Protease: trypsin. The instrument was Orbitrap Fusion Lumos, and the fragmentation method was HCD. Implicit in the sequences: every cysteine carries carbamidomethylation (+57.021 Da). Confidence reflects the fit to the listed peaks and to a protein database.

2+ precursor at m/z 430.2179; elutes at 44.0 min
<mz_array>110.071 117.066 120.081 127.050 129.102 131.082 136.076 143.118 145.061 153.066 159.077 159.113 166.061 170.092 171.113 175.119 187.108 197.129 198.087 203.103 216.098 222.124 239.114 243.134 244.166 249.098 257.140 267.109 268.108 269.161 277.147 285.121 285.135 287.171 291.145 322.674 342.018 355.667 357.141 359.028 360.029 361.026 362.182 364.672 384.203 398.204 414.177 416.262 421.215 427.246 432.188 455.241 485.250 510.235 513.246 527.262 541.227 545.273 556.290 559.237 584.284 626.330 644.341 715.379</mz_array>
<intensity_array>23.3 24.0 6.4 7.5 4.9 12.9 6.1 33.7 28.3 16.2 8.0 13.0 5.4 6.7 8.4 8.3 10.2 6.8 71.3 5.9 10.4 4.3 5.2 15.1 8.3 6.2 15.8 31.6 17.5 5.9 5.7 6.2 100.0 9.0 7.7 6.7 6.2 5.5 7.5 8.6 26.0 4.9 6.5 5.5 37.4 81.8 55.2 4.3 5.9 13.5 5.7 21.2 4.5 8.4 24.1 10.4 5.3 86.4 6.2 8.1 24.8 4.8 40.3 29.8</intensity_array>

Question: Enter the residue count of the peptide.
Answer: Residue count: 8.

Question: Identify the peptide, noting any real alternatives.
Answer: GSAVFHEI (confident)

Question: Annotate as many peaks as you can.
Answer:
imm. H: 110.07
a2: 117.07
imm. F: 120.08
b2-H2O: 127.05
int. SA-CO: 131.08
int. AV-CO: 143.12
b2: 145.06
int. SA: 159.08
int. AV: 171.11
b3-H2O: 198.09
b3: 216.10
int. HE-CO: 239.11
y2-H2O: 243.13
int. HE-H2O: 249.10
int. FH-CO: 257.14
int. HE: 267.11
int. FH: 285.14
b6-H2O^2: 291.15
y5^2: 322.67
b7-H2O^2: 355.67
b7^2: 364.67
int. VFH: 384.20
y3: 398.20
int. FHE: 414.18
precursor-H2O^2: 421.22
int. AVFH: 455.24
int. VFHE: 513.25
y4-H2O: 527.26
y4: 545.27
y5-H2O: 626.33
y5: 644.34
y6: 715.38

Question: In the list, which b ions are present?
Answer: b2, b3 and b7.

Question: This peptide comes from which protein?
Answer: Cartilage intermediate layer protein 1 (CILP, O75339), residues 561 to 568.

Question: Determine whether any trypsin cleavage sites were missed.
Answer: No.